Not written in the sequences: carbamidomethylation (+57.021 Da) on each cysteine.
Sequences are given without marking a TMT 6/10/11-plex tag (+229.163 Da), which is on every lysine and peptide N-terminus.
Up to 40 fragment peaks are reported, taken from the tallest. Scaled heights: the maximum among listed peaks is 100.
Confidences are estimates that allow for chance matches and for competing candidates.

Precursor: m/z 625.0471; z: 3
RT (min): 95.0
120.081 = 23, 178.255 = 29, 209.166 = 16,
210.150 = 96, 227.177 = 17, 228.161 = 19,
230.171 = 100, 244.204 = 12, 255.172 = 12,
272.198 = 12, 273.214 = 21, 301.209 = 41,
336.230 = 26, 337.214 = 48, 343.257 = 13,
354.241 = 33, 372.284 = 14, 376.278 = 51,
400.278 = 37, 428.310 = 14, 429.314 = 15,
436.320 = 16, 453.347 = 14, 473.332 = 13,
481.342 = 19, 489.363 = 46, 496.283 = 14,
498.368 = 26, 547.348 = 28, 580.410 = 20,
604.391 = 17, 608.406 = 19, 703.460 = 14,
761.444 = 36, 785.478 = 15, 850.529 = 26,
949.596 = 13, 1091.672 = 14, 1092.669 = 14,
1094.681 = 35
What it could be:
* ISQLNVELGQSVK (fairly confident)
Mods: only the fixed ones; Molecular formula: C77[13C]8H147N19[15N]2O25; Calculated mass: 1872.1086 Da; Precursor error: +5.8 ppm; Matched intensity: 22%; Bond coverage: 3 of 12; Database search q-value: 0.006; Source protein: Secretion protein HlyD family protein (Dhaf_2115, B8FS13); Taxon: Desulfitobacterium hafniense; Residues whose order the peaks leave open: S2-N5, V6-V12
Fragment assignments: 376.278 is y1 +K | 343.257 is b1 +I | 785.478 is b5 | 337.214 is y4-17(2+) | 230.171 is cleaved tag

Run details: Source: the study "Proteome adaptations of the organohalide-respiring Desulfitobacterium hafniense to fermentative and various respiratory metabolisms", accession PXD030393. Material from Desulfitobacterium hafniense DCB-2 was analysed. The sample: strain: DCB-2; material: cells; extract: OFF-Gel peptide fraction; fraction: 07. The digest was prepared with trypsin. Setup: Orbitrap Fusion Lumos, HCD.